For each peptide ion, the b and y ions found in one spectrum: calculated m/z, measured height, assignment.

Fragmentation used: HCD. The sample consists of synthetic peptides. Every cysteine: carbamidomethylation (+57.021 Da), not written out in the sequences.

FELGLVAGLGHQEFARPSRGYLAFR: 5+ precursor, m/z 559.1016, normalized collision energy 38
(175.119, 20) <y1>|(277.118, 39) <b2>|(322.187, 1) <y2>|(393.224, 1) <y3>|(408.232, 3) <y10^3+>|(447.224, 2) <b4>
(480.933, 3) <y12^3+>|(533.793, 9) <y9^2+>|(566.634, 9) <y14^3+>|(611.844, 1) <y10^2+>|(612.320, 17) <y15^3+>|(631.327, 42) <y16^3+>
(647.362, 1) <y11^2+>|(669.022, 11) <y17^3+>|(676.354, 5) <b13^2+>|(688.029, 62) <y18^3+>|(689.369, 5) <b19^3+>|(711.708, 100) <y19^3+>
(720.897, 3) <y12^2+>|(726.393, 6) <y6>|(744.731, 30) <y20^3+>|(782.426, 2) <y21^3+>|(785.418, 4) <y13^2+>|(801.433, 10) <y22^3+>
(849.447, 7) <y14^2+>|(917.977, 2) <y15^2+>|(946.487, 5) <y16^2+>|(1067.059, 2) <y19^2+>

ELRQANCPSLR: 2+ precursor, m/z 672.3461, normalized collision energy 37
(175.119, 72) <y1>|(243.134, 7) <b2>|(288.203, 7) <y2>|(356.690, 4) <b6^2+>|(375.235, 6) <y3>|(399.235, 22) <b3>
(436.706, 8) <b7^2+>|(472.288, 41) <y4>|(527.294, 6) <b4>|(528.748, 2) <b9^2+>|(551.283, 10) <y9^2+>|(598.331, 7) <b5>
(607.825, 100) <y10^2+>|(632.318, 19) <y5>|(712.374, 23) <b6>|(746.361, 34) <y6>|(817.398, 46) <y7>|(872.404, 29) <b7>
(945.457, 51) <y8>|(1056.489, 16) <b9>|(1169.573, 8) <b10>

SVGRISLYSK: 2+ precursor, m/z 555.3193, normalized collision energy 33
(147.113, 96) <y1>|(187.108, 11) <b2>|(234.145, 100) <y2>|(300.677, 2) <b6^2+>|(357.219, 2) <b7^2+>|(397.208, 19) <y3>
(400.230, 10) <b4>|(462.269, 6) <y8^2+>|(482.267, 2) <b9^2+>|(511.803, 3) <y9^2+>|(513.314, 4) <b5>|(597.324, 5) <y5>
(600.346, 15) <b6>|(710.408, 5) <y6>|(713.430, 70) <b7>|(876.494, 81) <b8>|(923.531, 19) <y8>|(963.526, 42) <b9>

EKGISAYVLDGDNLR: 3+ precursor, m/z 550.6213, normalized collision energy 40
(175.119, 33) <y1>|(258.145, 14) <b2>|(288.203, 9) <y2>|(315.166, 6) <b3>|(375.195, 2) <b7^2+>|(402.246, 59) <y3>
(428.250, 4) <b4>|(515.282, 2) <b5>|(517.273, 8) <y4>|(574.294, 100) <y5>|(586.320, 12) <b6>|(668.349, 1) <y12^2+>
(689.321, 93) <y6>|(749.383, 14) <b7>|(802.405, 47) <y7>|(848.451, 5) <b8>|(901.474, 6) <y8>|(1064.537, 1) <y9>